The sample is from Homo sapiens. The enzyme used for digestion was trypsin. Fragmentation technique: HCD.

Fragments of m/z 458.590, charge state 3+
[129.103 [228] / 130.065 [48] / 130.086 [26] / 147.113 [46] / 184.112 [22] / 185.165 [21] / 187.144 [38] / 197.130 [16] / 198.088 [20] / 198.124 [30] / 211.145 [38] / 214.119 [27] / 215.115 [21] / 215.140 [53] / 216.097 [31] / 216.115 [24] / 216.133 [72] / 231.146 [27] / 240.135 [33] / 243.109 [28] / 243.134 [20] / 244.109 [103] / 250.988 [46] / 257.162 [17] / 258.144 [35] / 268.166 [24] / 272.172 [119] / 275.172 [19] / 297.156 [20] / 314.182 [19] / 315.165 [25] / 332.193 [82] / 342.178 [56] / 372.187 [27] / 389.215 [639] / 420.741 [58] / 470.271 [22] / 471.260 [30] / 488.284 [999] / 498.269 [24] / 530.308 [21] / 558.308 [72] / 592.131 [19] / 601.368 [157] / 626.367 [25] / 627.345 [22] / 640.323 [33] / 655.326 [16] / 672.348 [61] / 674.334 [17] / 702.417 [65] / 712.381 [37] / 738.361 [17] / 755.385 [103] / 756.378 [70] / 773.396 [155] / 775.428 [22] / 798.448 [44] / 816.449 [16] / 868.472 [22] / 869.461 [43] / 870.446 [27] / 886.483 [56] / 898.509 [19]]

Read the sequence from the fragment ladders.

The precursor, m/z 458.590 with charge state 3+, has neutral mass 1372.748 Da.

y series, C-terminal end first, starting from the mass of water plus a proton (19.018):
y1 147.113: +128.095 = K
y2 275.172: +128.059 = Q
y3 332.193: +57.021 = G
y4 389.215: +57.022 = G
y5 488.284: +99.069 = V
y6 601.368: +113.084 = L/I
y7 702.417: +101.049 = T
End of the y ladder to MH+: 671.34 = a gap that this step does not resolve

The b series is read from the N-terminus and starts from a proton (1.007):
b2 216.133: +215.126 = a gap that may be K + S (this step gives no order)
b ion 558.308: +342.175 = a gap that may be R + W (this step gives no order)
b ion 672.348: +114.040 = N
b ion 773.396: +101.048 = T
b ion 886.483: +113.087 = L/I

These steps get as far as {215.126}{342.175}NTLVGGQK, leaving the gaps open. Read L as L or I.

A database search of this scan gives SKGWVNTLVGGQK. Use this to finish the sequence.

- SK: calculated 215.127, observed 215.126
- GWV: calculated 342.169, observed 342.175
Peptide mass: 1372.746 Da (calculated).

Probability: 0.98
Explained peaks: 488.284: y5 | 389.215: y4 | 129.103: y1-H2O | 601.368: y6 | 773.396: b7 | 244.109: internal GW | 755.385: b7-H2O | 332.193: y3 | 216.133: b2 | 558.308: b5 | 702.417: y7 | 672.348: b6 | 886.483: b8 | 342.178: internal VGGQ | 215.140: internal TL | 147.113: y1 | 798.448: y8-H2O | 869.461: b8-NH3 | 187.144: internal TL-CO | 258.144: y2-NH3 | 216.097: internal NT | 471.260: y5-NH3 | 198.124: b2-H2O | 243.109: internal GGQ | 214.119: internal VN | 372.187: y4-NH3 | 130.086: y1-NH3 | 315.165: y3-NH3 | 216.115: internal GW-CO | 868.472: b8-H2O | 530.308: a5 | 198.088: internal NT-H2O | 898.509: y9-NH3 | 275.172: y2 | 314.182: y3-H2O | 257.162: y2-H2O | 655.326: b6-NH3 | 197.130: internal TL-H2O